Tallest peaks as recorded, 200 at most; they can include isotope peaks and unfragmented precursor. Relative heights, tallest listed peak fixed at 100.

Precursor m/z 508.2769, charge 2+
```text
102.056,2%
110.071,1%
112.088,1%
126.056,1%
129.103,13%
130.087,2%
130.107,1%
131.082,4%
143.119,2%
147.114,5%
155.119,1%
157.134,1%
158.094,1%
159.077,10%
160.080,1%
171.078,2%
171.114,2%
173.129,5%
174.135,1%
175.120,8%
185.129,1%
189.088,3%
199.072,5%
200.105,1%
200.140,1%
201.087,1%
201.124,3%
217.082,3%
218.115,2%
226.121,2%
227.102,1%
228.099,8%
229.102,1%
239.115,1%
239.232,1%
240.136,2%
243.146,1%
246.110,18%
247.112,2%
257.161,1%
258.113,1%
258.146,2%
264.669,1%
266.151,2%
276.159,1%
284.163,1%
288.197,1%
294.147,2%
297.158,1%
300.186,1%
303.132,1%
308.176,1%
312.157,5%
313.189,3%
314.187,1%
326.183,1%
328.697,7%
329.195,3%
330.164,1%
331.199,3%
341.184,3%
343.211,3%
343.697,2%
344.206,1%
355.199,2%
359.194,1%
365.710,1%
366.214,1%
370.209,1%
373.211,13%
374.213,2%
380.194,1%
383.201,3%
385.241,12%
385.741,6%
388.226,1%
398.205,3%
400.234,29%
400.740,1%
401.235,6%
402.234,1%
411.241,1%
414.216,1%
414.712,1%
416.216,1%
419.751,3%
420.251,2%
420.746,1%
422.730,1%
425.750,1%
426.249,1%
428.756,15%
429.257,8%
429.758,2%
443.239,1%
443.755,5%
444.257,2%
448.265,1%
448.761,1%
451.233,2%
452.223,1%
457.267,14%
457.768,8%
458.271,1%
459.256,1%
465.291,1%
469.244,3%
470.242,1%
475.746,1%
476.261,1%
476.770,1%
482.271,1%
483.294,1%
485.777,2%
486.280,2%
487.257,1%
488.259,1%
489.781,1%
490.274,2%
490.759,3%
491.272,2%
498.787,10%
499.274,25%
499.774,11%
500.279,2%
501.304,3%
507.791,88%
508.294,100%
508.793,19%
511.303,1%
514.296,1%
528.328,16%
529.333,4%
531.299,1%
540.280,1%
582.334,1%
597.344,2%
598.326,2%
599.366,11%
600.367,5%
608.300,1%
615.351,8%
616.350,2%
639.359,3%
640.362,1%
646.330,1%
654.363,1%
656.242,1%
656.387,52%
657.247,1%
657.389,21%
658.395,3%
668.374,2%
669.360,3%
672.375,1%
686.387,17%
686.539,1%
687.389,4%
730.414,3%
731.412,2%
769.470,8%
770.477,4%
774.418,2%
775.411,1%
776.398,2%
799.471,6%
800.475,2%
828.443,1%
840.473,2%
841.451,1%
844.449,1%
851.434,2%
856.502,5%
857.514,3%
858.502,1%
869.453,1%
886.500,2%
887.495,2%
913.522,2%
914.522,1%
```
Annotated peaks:
* 147.114 = y1
* 276.159 = y2
* 373.211 = y3
* 501.304 = y4
* 615.351 = y5
* 308.176 = y5²⁺
* 686.387 = y6
* 343.697 = y6²⁺
* 799.471 = y7
* 400.234 = y7²⁺
* 886.500 = y8
* 443.755 = y8²⁺
* 217.082 = b2
* 330.164 = b3
* 869.453 = b8
* 129.103 = y1-H2O
* 130.087 = y1-NH3
* 258.146 = y2-H2O
* 355.199 = y3-H2O
* 483.294 = y4-H2O
* 597.344 = y5-H2O
* 598.326 = y5-NH3
* 668.374 = y6-H2O
* 669.360 = y6-NH3
* 199.072 = b2-H2O
* 312.157 = b3-H2O
* 851.434 = b8-H2O
* 102.056 = a1
* 189.088 = a2
* 841.451 = a8
* 499.274 = prec-H2O²⁺
* 469.244 = NKPE internal
* 130.107 = y1-H2O 13C
* 374.213 = y3 13C
* 444.257 = y8²⁺ 13C
* 499.774 = prec-H2O²⁺ 13C
* 500.279 = prec-H2O²⁺ 13C2
* 616.350 = y5 13C
* 687.389 = y6 13C
* 800.475 = y7 13C
Assignment: ESLANKPEK
Match confidence: very high, 99%
PTMs: none; Formula: C43H74N12O16; Theoretical neutral mass: 1014.5346 Da; Bond coverage: 8 of 8; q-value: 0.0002; Species: Acididesulfobacillus acetoxydans
Further peaks fit a co-eluting peptide: TGSLGAKGPAR (2+, m/z 507.79): b2 159.077, y1 175.120, b3 246.110, y3 343.211, b4 359.194, b5 416.216, b6 487.257, y5 528.328, y6 599.366, y7 656.387, b8 672.375, y8 769.470, y9 856.502, y10 913.522

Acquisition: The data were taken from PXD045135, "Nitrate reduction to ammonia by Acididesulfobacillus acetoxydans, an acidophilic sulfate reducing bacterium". Sample from Acididesulfobacillus acetoxydans. Conditions of this sample: strain: DSM 29876; material: cells; medium: anoxic basal medium with glycerol and yeast extract; time: mid-exponential phase; treatment: nitrate as electron acceptor (20 mM nitrate). The protein sample was treated with trypsin for digestion. Tandem mass spectra were obtained on Orbitrap Exploris 480 by means of HCD fragmentation.